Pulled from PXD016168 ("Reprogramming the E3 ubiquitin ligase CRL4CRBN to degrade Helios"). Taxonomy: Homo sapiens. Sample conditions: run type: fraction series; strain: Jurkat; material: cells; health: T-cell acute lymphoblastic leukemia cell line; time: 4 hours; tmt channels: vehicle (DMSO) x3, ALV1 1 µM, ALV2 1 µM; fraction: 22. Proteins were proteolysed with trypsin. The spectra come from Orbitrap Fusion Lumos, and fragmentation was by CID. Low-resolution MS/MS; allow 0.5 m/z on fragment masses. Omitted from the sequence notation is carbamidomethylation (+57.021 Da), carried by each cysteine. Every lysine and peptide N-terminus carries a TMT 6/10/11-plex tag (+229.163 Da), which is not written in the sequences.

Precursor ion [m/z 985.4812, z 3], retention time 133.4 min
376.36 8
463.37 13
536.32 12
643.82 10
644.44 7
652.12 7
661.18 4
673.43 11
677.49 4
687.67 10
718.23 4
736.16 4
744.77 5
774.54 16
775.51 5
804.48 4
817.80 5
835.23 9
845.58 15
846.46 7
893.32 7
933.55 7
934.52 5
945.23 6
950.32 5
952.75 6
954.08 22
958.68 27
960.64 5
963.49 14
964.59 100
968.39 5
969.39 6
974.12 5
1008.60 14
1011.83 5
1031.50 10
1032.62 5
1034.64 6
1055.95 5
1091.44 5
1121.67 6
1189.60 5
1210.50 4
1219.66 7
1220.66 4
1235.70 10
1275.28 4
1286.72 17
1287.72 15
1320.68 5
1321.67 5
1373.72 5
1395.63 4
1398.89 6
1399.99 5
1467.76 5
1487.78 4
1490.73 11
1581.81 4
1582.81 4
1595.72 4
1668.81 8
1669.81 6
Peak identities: 376.36 = y1+ +K, 536.32 = y2+ +C, 673.43 = y3+ +H, 774.54 = y4+ +T, 845.58 = y5+ +A, 1031.50 = y6+ +W, 1189.60 = y8+ +SA, 1286.72 = y9+ +P, 643.82 = y9++, 1373.72 = y10+ +S, 687.67 = y10++, 1487.78 = y11+ +N, 804.48 = b4+, 933.55 = b5+ +E, 1034.64 = b6+ +T, 1219.66 = b8+ +GQ, 1320.68 = b9+ +T, 1467.76 = b10+ +F, 1581.81 = b11+ +N, 1668.81 = b12+ +S, 835.23 = b12++, 775.51 = y4+ isotope, 846.46 = y5+ isotope, 934.52 = b5+ isotope, 1032.62 = y6+ isotope, 1220.66 = b8+ isotope, 1287.72 = y9+ isotope, 1321.67 = b9+ isotope, 1582.81 = b11+ isotope, 1669.81 = b12+ isotope
Proposed sequence: IM[Oxidation]WQETGQTFNSPSAWATHCK
Posterior probability: 0.99
Runners-up: none in contention
Modifications: oxidation on M2
Mass error: -1.3 ppm
Explained intensity: 40%
From protein: MPN domain-containing protein (MPND, Q8N594)
Location: 112-132
Taxon: Homo sapiens
Neutral mass: 2953.422 Da